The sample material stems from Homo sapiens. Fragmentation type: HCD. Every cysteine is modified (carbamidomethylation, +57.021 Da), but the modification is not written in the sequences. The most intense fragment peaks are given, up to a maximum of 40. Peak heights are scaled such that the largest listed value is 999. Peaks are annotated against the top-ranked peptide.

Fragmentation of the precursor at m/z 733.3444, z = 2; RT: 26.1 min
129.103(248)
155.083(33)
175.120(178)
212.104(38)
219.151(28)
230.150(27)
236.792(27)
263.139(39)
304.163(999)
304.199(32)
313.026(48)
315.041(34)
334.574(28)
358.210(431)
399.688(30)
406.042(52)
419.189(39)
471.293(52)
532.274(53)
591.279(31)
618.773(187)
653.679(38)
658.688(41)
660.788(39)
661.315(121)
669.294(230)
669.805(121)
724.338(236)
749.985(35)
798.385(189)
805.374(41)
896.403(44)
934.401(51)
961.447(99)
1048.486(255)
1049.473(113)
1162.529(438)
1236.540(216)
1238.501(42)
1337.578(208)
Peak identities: 175.120: y1; 230.150: b2; 304.163: y2; 399.688: y6++; 419.189: y3; 532.274: y4; 618.773: y10++; 660.788: y11-NH3++; 661.315: y5; 669.294: y11++; 724.338: precursor-H2O++; 798.385: y6; 805.374: b7; 934.401: b8; 961.447: y7; 1048.486: y8; 1162.529: b10; 1236.540: y10; 1337.578: y11
Rank 1: KTGMSYHELDER
P(correct): 0.99
Chemical formula: C61H96N18O22S; Precursor mass error: +5.1 ppm; Bonds covered: 10 of 11; Protein: GATOR1 complex protein NPRL2 (NPRL2, Q8WTW4); Observed mass: 1464.674 Da